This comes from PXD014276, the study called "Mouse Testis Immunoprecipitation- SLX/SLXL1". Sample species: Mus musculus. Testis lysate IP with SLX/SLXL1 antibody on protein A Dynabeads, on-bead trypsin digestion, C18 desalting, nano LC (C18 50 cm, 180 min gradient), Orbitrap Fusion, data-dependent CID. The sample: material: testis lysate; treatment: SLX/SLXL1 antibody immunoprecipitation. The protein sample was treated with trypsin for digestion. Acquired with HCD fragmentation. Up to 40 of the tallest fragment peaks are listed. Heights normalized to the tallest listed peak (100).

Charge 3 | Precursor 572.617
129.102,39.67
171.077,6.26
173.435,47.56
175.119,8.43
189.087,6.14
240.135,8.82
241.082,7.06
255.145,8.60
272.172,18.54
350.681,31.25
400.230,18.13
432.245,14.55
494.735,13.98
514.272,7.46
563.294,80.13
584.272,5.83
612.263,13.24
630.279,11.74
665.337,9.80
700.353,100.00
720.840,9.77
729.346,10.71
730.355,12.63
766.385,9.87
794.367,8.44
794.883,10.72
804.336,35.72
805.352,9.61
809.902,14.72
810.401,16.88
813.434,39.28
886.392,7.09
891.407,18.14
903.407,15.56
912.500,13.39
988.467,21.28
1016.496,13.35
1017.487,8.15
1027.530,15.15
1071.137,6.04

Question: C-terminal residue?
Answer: It is arginine (R).

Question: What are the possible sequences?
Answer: KEESNTDVIHYQPR (prob. 99%)

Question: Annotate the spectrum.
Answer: 175.119 y1+ | 240.135 b2-H2O+ | 255.145 y2-NH3+ | 272.172 y2+ | 350.681 y5++ | 400.230 y3+ | 514.272 y8++ | 563.294 y4+ | 665.337 y11++ | 700.353 y5+ | 720.840 y12-H2O++ | 794.367 y13++ | 804.336 b7+ | 813.434 y6+ | 886.392 b8-NH3+ | 903.407 b8+ | 912.500 y7+ | 1016.496 b9+ | 1027.530 y8+

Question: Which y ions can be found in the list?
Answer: y1, y2, y3, y4, y5, y6, y7, y8, y11 and y13.

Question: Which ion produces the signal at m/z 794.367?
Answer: The peak at m/z 794.367 is the ion y13++, which here means the last 13 residues (EESNTDVIHYQPR), charge 2+.

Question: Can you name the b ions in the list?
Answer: b7, b8 and b9.

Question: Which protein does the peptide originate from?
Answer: Serine/threonine-protein kinase Nek4 (Nek4, Q9Z1J2), residues 298 to 311.